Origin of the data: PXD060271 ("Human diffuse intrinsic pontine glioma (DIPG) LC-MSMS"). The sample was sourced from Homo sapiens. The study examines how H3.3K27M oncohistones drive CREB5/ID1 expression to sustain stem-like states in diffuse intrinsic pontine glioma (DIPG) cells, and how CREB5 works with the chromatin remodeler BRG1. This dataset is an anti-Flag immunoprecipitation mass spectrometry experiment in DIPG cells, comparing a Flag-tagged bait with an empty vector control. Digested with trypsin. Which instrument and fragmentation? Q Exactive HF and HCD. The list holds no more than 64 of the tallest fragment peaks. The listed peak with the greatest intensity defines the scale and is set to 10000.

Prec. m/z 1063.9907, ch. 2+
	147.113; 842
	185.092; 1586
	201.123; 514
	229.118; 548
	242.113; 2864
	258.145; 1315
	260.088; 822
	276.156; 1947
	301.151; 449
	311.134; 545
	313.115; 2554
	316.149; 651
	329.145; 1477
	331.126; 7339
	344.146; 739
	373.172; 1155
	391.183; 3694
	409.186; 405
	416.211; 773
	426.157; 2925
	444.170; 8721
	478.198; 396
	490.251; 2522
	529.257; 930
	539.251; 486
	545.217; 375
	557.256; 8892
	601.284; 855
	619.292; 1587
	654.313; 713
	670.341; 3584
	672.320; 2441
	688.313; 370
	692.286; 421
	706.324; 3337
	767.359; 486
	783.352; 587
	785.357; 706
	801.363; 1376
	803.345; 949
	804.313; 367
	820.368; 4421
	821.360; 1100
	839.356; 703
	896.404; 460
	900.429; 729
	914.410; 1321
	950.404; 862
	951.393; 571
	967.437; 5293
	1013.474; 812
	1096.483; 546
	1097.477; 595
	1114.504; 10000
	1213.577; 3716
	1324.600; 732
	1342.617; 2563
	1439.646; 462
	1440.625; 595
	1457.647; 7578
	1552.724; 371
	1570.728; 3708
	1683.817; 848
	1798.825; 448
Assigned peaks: y1 +K (147.11) | y2 +E (276.16) | y3 +D (391.18) | y4 +V (490.25) | y5 +E (619.29) | y6 +S (706.32) | y7 +N (820.37) | y8 +F (967.44) | y9 +F (1114.50) | y10 +V (1213.58) | y11 +E (1342.62) | y12 +D (1457.65) | y13 +L (1570.73) | y14 +L (1683.82) | y15 +D (1798.83) | b2 +(ac)-AA (185.09) | b3 +G (242.11) | b4 +S (329.15) | b5 +D (444.17) | b6 +L (557.26) | b7 +L (670.34) | b9 +DE (914.41) | b10 +V (1013.47) | y2-H2O (258.15) | y3-H2O (373.17) | y5-H2O (601.28) | y6-H2O (688.31) | y7-NH3 (803.35) | y8-NH3 (950.40) | y9-H2O (1096.48) | y9-NH3 (1097.48) | y11-H2O (1324.60) | y12-H2O (1439.65) | y12-NH3 (1440.63) | y13-H2O (1552.72) | b4-H2O (311.13) | b5-H2O (426.16) | b6-H2O (539.25) | b8-H2O (767.36) | b9-H2O (896.40) | a4 (301.15) | internal DL-CO (201.12) | internal DL (229.12) | internal GSD (260.09) | internal NSE-H2O (313.12) | internal SDL (316.15) | internal NSE (331.13) | internal DEV (344.15) | internal FFN (409.19)
Suggested sequence: (ac)-AAGSDLLDEVFFNSEVDEK
Conf.: secure
Runners-up: none close
Modifications: acetylation on the N-terminus
Molecular formula: C93H139N21O36
Explained intensity: 90%
Bonds covered: 17 of 18
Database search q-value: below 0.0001
Taxon: Homo sapiens
Neutral mass: 2125.967 Da